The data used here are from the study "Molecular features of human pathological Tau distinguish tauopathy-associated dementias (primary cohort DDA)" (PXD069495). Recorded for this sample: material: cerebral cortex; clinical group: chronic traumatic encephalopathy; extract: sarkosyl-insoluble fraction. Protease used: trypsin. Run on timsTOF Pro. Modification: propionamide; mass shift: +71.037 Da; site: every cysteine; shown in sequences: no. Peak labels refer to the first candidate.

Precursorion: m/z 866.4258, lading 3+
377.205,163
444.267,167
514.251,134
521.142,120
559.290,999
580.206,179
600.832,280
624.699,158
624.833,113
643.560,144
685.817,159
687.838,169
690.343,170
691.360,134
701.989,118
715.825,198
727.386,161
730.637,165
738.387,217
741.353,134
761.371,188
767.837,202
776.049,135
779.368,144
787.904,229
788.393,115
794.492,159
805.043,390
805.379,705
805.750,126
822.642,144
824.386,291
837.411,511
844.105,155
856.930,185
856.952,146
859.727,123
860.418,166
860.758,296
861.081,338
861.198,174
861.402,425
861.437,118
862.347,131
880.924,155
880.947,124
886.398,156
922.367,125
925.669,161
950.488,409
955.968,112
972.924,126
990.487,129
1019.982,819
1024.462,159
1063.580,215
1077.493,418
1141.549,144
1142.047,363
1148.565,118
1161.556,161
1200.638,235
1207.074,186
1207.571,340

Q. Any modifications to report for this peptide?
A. Modifications to report: none.

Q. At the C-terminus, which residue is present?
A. K (lysine).

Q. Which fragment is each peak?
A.
mz,ion
377.205,y3
690.343,y6
837.411,y7
950.488,y8
1063.580,y9
1200.638,y10
600.832,y10^2
687.838,y11^2
787.904,y13^2
1019.982,y17^2
1077.493,y18^2
1141.549,y19^2
761.371,y19^3
1207.074,y20^2
805.043,y20^3
444.267,b4
559.290,b5
886.398,b8
767.837,b13^2
824.386,b14^2
880.924,b15^2
1161.556,b20^2
860.418,precursor-18^3
860.758,precursor-17^3
805.379,y20^3 iso1
1142.047,y19^2 iso1
1207.571,y20^2 iso1

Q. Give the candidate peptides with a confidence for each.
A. AIMKDPDDHTVCHLLFANQTEK (prob. 99%)